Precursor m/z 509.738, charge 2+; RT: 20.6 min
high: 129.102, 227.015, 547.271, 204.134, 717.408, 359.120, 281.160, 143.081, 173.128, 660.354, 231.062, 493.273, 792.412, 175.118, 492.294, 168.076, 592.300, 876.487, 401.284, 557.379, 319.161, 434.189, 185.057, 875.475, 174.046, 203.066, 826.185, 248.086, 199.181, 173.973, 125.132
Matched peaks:
y1-H2O: 129.102
a2: 203.066
y2: 204.134
b2: 231.062
y3: 319.161
b3: 359.120
y4: 434.189
y5: 547.271
y6: 660.354
Candidate peptides:
#1 DDQLLDDGK (99%)
Mods: none | Formula: C41H67N11O19 | Monoisotopic mass: 1017.4615 Da | Protein: Elongin-B (ELOB, Q15370) | Measured neutral mass: 1017.461 Da | Residues the ladder does not order: G8-K9

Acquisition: Species of origin: Homo sapiens. The sample: treatment: bait: KAT6A-P300 fusion. Protein digestion was performed with trypsin. Acquisition: HCD on Orbitrap Exploris 480.